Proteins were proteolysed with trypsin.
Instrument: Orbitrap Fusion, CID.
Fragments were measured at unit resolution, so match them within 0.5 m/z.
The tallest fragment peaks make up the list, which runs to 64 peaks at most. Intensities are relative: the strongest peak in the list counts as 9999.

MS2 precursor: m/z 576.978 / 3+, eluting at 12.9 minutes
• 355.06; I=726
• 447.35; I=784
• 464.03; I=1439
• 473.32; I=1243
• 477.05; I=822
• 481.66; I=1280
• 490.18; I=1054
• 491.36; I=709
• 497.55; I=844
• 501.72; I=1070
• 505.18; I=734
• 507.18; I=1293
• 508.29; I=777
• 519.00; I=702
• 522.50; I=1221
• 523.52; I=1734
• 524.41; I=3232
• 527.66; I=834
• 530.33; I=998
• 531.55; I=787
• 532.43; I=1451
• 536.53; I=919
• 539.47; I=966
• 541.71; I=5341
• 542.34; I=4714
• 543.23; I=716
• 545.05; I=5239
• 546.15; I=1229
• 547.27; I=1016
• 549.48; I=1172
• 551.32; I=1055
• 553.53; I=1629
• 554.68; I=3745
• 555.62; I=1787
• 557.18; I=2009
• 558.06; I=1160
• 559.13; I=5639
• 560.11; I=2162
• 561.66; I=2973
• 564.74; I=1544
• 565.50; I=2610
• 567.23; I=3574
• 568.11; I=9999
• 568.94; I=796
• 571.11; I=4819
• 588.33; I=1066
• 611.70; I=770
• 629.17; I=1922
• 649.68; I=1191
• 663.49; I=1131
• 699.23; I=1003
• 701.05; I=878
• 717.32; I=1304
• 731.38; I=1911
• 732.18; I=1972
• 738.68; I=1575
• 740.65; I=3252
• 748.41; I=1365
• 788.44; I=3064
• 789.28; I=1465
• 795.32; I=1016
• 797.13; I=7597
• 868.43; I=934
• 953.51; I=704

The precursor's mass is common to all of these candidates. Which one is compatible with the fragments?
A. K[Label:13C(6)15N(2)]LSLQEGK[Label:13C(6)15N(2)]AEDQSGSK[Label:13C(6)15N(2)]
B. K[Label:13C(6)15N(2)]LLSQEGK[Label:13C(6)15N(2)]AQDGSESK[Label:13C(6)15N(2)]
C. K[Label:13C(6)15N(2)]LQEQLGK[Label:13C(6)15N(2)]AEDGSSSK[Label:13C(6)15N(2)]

The answer is C. b and y ions that find a matching peak: 3 for A, 2 for B and 13 for C.

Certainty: near certain, 99%
Peak annotations:
473.32,y5+
588.33,y6+
717.32,y7+
611.70,y12++
740.65,y14++
797.13,y15++
748.41,b6+
629.17,b11++
701.05,b13++
507.18,b4+ or b9++
731.38,b6-NH3+ or y14-H2O++